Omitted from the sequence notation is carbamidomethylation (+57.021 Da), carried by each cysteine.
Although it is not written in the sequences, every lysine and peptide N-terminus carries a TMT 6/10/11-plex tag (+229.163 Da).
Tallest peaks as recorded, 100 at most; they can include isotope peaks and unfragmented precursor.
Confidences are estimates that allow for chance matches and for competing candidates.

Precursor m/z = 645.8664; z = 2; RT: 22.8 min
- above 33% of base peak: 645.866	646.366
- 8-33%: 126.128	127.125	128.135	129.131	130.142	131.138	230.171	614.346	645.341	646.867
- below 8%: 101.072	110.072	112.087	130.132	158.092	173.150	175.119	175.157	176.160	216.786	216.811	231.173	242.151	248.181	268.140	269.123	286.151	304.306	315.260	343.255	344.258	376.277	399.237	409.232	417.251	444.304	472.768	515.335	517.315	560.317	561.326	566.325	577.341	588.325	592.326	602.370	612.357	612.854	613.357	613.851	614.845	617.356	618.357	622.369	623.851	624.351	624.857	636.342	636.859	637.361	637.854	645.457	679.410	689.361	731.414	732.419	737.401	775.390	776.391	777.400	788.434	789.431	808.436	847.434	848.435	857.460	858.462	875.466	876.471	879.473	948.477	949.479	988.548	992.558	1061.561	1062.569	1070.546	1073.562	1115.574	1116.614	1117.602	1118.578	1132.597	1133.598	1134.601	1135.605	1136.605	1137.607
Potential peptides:
  LTASEGSLQR | almost certain
PTMs: only the fixed ones
Chemical formula: C51[13C]4H96N15[15N]O19
Precursor mass error: +3.1 ppm
Protein: Early endosome antigen 1 (Eea1, A0A8I6AIN6)
Location: 500-509
Protein's organism: Rattus norvegicus
Measured neutral mass: 1289.718 Da
Order not shown by the fragments: none
Peaks accounted for:
175.12 → y1+
560.32 → y5+
689.36 → y6+
776.39 → y7+
847.43 → y8+
948.48 → y9+
343.26 → b1+
444.30 → b2+
515.34 → b3+
602.37 → b4+
731.41 → b5+
788.43 → b6+
875.47 → b7+
988.55 → b8+
1116.61 → b9+
158.09 → y1-NH3+
286.15 → y2-NH3+
399.24 → y3-NH3+
857.46 → b7-H2O+
315.26 → a1+
636.86 → precursor-H2O++
645.87 → precursor++
101.07 → imm(Q)
112.09 → imm(R-NH3)
230.17 → cleaved tag
126.13 → reporter
127.13 → reporter
128.14 → reporter
129.13 → reporter
130.13 → reporter
130.14 → reporter
131.14 → reporter
231.17 → cleaved tag M+1
344.26 → b1+ M+1
637.36 → precursor-H2O++ M+1
646.37 → precursor++ M+1
646.87 → precursor++ M+2
732.42 → b5+ M+1
777.40 → y7+ M+1
789.43 → b6+ M+1
848.44 → y8+ M+1
858.46 → b7-H2O+ M+1
876.47 → b7+ M+1
949.48 → y9+ M+1

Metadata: Species: Rattus norvegicus. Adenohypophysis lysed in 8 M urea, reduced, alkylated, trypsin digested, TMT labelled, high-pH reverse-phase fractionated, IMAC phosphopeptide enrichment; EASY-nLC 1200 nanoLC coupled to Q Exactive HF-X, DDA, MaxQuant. Sample details: material: adenohypophysis; multiplexed conditions: negative control and GnRH (gonadorelin) treated. The protein sample was treated with trypsin for digestion. Acquired with HCD fragmentation.